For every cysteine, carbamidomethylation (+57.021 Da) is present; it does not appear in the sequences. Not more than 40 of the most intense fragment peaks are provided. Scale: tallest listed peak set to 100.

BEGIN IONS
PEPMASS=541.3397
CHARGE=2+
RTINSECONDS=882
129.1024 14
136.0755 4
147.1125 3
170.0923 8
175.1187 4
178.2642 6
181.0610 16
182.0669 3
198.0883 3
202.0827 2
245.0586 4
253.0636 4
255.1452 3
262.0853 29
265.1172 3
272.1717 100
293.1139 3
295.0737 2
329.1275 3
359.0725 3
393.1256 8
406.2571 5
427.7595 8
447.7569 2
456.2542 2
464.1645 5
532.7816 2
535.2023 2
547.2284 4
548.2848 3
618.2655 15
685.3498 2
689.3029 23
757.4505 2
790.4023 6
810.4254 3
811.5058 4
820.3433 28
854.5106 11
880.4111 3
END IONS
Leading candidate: KVPAGPK[+43.0058]TLK (35%); else KVPAGPKTLK[+43.0058] (5%)
Positional isomers that this scan does not fully resolve.
Observed mass: 1080.665 Da
Peak annotations, taking the likeliest candidate: y1-H2O+ 129.1024 | y8+ 854.5106 | y8++ 427.7595 | y1+ 147.1125 | y7+ 757.4505

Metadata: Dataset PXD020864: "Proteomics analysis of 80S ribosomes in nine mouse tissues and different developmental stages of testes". Source organism: Mus musculus. Recorded for this sample: material: testis; time: 4 weeks postnatal; extract: 80S ribosome (monosome) proteins. Peptides were generated by digestion with trypsin. Acquisition details: instrument Orbitrap Fusion Lumos, fragmentation HCD.